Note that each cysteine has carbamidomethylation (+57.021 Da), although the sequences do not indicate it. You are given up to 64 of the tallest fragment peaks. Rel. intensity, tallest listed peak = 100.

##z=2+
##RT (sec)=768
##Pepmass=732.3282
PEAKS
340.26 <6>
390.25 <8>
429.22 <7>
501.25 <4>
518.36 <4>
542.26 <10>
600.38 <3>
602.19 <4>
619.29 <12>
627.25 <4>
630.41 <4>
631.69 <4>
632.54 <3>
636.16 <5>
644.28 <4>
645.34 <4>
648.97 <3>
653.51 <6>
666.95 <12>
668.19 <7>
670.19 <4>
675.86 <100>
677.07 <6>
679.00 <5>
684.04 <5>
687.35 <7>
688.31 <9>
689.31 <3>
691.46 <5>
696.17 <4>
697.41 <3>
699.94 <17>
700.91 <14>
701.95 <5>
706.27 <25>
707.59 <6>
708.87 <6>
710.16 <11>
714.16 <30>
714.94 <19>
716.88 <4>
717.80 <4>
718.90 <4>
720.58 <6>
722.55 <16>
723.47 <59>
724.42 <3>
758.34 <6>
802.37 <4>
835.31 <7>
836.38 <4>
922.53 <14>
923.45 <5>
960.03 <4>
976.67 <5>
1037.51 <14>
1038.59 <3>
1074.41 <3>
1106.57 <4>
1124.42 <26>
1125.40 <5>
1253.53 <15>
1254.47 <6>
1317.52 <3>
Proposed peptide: LPESDSESTQNEK
Confidence in the match: 99%
Other possibilities: none
Elemental formula: C58H94N16O28
Error: -0.3 ppm
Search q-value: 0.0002
Specificity: one end was not made by the enzyme
Peak annotations:
* 340.26 = b_3
* 390.25 = y_3
* 501.25 = y_4-NH3
* 518.36 = y_4
* 542.26 = b_5
* 619.29 = y_5
* 666.95 = y_12-H2O^2
* 675.86 = y_12^2
* 688.31 = y_6-H2O
* 706.27 = y_6
* 723.47 = precursor-H2O^2
* 758.34 = b_7
* 835.31 = y_7
* 836.38 = y_7 13C
* 922.53 = y_8
* 923.45 = y_8 13C
* 1037.51 = y_9
* 1038.59 = y_9 13C
* 1074.41 = b_10
* 1106.57 = y_10-H2O
* 1124.42 = y_10
* 1125.40 = y_10 13C
* 1253.53 = y_11
* 1254.47 = y_11 13C
* 1317.52 = b_12

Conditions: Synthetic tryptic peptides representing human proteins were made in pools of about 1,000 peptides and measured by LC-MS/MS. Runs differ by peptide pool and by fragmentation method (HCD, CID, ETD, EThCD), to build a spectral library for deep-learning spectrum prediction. Recorded for this sample: run type: standard; material: synthetic tryptic peptide pool. Tandem mass spectra were obtained on Orbitrap Fusion ETD by means of CID fragmentation. Fragments were measured at unit resolution, so match them within 0.5 m/z. Origin: chemical peptide synthesis.